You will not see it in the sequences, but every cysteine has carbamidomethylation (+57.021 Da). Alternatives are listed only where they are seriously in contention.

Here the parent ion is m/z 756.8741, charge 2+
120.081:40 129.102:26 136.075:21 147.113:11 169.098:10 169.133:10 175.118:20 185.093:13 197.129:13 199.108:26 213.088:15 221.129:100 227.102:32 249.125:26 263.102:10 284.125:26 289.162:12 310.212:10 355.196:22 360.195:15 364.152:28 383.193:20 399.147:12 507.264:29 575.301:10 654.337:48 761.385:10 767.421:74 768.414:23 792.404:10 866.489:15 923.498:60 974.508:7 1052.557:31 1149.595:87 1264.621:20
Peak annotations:
- y1, 175.118
- y3, 289.162
- y4, 360.195
- y5, 507.264
- y6, 654.337
- y7, 767.421
- y8, 866.489
- y9, 923.498
- y10, 1052.557
- y11, 1149.595
- y11(2+), 575.301
- y12, 1264.621
- b2, 249.125
- b3, 364.152
- a2, 221.129
- internal DP-CO, 185.093
- internal PE-CO, 199.108
- internal DP, 213.088
- internal PE, 227.102
- internal FD, 263.102
- internal PEG, 284.125
- internal PEGV, 383.193
- internal DPEG, 399.147
- F immonium, 120.081
First choice: TFDPEGVLFFAGGR, probability 99%
Modifications: none; Formula: C71H101N17O20; Calculated monoisotopic mass: 1511.7409 Da; Precursor mass error: -4.8 ppm; Intensity explained: 82%; Cleavages seen: 11 of 13; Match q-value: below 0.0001; From protein: Growth arrest-specific protein 6 (Gas6, Q63772); Residues: 324-337; Protein's organism: Rattus norvegicus; Measured neutral mass: 1511.734 Da; Order not fixed by the main ion series: T1-F2

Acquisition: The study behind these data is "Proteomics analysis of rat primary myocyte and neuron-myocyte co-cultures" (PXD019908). The sample originates from Rattus norvegicus. Digestion enzyme: trypsin. The data come from Q Exactive.